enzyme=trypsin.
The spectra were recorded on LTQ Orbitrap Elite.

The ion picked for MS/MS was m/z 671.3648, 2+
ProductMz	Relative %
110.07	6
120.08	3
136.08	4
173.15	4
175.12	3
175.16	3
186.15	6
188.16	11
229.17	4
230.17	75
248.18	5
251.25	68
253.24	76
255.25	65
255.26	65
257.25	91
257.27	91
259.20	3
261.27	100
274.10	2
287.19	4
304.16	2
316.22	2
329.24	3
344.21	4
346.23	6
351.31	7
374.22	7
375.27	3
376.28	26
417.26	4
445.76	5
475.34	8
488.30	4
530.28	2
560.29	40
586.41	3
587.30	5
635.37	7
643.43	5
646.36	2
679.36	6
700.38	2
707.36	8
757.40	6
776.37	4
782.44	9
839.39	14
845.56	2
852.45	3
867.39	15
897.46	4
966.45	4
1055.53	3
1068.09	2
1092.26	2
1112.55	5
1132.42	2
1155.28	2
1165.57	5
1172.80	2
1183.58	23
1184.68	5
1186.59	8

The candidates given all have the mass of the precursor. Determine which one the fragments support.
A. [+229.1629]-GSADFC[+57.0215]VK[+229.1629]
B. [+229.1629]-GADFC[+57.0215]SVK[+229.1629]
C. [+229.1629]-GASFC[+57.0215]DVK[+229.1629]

Best fit: A
Series b and y, matched ions: 12 for A, 6 for B and 7 for C.

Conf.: 0.99
Ion assignments:
- 120.08: immonium F
- 230.17: whole tag
- 259.20: a1
- 287.19: b1
- 346.23: a2
- 374.22: b2
- 376.28: y1
- 417.26: a3
- 475.34: y2
- 560.29: b4
- 635.37: y3
- 679.36: a5
- 707.36: b5
- 782.44: y4
- 839.39: a6
- 867.39: b6
- 897.46: y5
- 966.45: b7
- 1055.53: y7
Further peaks fit a co-eluting peptide: [+229.1629]-NEGGLGPIK[+229.1629] (2+, m/z 671.91): b3 530.28, y3 586.41, b4 587.30, y4 643.43, b5 700.38, b6 757.40